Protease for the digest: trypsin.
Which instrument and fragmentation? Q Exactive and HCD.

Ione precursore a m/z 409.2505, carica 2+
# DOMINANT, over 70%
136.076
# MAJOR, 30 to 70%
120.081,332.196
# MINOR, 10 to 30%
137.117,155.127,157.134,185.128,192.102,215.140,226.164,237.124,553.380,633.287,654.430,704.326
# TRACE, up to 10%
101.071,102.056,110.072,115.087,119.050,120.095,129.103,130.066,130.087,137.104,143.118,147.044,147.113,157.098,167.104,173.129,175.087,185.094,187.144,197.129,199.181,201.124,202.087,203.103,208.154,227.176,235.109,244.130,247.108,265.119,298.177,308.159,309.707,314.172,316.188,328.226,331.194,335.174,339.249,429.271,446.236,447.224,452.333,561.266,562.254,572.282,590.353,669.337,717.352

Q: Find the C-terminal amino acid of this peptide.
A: The residue is lysine (K).

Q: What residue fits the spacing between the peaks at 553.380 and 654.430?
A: A gap of 101.050 fits threonine (T), residue mass 101.048.

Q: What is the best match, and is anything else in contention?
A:
1. YTTLIAK(+8.01) - 99%

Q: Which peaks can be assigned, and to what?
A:
136.076  imm Y
137.117  y1-H2O+
155.127  y1+
208.154  y2-H2O+
226.164  y2+
237.124  a2+
247.108  b2-H2O+
265.119  b2+
298.177  internal TTL-H2O
316.188  internal TTL
328.226  internal TLI
339.249  y3+
429.271  internal TTLI
452.333  y4+
553.380  y5+
654.430  y6+

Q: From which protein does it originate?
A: Testin (TES, Q9UGI8, Homo sapiens), residues 72 to 78.

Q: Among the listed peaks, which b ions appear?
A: b2.

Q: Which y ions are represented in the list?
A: y1, y2, y3, y4, y5 and y6.